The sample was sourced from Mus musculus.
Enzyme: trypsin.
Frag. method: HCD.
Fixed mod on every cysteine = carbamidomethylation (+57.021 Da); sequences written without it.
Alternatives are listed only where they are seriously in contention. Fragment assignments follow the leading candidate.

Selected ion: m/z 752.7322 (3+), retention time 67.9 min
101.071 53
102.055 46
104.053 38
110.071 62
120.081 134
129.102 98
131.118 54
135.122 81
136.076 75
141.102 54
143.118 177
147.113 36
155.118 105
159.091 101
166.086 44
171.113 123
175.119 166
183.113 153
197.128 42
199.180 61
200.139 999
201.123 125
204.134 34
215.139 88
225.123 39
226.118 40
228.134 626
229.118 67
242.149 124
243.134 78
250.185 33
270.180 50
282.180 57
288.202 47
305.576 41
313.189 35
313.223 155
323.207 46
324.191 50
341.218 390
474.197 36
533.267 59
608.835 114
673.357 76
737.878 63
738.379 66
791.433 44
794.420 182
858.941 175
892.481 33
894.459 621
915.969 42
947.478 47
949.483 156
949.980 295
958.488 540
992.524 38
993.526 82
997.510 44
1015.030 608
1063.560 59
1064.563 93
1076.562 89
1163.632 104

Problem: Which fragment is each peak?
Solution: 175.119 -> y1, 533.267 -> y4, 947.478 -> y8, 608.835 -> y10²⁺, 673.357 -> y11²⁺, 737.878 -> y12²⁺, 794.420 -> y13²⁺, 858.941 -> y14²⁺, 894.459 -> y15²⁺, 958.488 -> y16²⁺, 1015.030 -> y17²⁺, 228.134 -> b2, 341.218 -> b3, 949.483 -> y16-H2O²⁺, 949.980 -> y16-NH3²⁺, 323.207 -> b3-H2O, 324.191 -> b3-NH3, 200.139 -> a2, 313.223 -> a3, 197.128 -> internal TL-H2O, 215.139 -> internal TL, 225.123 -> internal EI-H2O, 242.149 -> internal LQ, 243.134 -> internal EI, 313.189 -> internal LQA, 101.071 -> immonium Q, 102.055 -> immonium E, 738.379 -> y12²⁺ isotope

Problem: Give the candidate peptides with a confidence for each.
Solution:
  NLLQAEIEELRATLEQTER [very high, 99%]

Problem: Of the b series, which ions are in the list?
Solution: b2 and b3.

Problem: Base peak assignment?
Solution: What appears at m/z 200.139 is a2, namely the first 2 residues (NL), charge 1+, minus CO.

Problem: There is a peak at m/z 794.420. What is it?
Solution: The peak at m/z 794.420 is y13²⁺: the last 13 residues (IEELRATLEQTER), charge 2+.